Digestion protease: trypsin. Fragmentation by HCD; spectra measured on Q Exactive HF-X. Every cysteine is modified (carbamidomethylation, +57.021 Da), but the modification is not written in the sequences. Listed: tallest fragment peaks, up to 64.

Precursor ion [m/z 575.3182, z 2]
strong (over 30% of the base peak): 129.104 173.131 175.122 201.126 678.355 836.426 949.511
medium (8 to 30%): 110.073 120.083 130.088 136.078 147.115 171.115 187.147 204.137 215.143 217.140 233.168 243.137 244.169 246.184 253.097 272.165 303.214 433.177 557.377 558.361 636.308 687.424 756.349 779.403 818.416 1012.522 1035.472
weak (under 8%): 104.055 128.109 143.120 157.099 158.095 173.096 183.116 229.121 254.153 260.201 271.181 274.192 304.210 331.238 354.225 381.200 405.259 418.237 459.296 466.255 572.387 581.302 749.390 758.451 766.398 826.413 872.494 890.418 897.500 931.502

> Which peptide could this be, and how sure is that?
  SLIGTPYGDVK | 99%

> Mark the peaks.
173.131 a2, 201.126 b2, 678.355 y6, 836.426 y8, 949.511 y9, 129.104 y1-H2O, 136.078 imm(Y), 147.115 y1, 246.184 y2, 433.177 int(PYGD), 818.416 y8-H2O, 779.403 y7, 171.115 int(IG), 130.088 y1-NH3, 272.165 int(IGT), 466.255 y9-H2O^2+, 418.237 y4, 381.200 y7-H2O^2+, 931.502 y9-H2O, 254.153 int(IGT-H2O), 183.116 b2-H2O, 143.120 int(IG-CO), 581.302 y5

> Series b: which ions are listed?
b2.

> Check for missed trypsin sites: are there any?
No missed cleavages.

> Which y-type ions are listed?
y1, y2, y4, y5, y6, y7, y8 and y9.

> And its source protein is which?
LD-carboxypeptidase (RAK27_05095, A0AAW9JR87, Carnobacterium maltaromaticum), residues 214 to 224.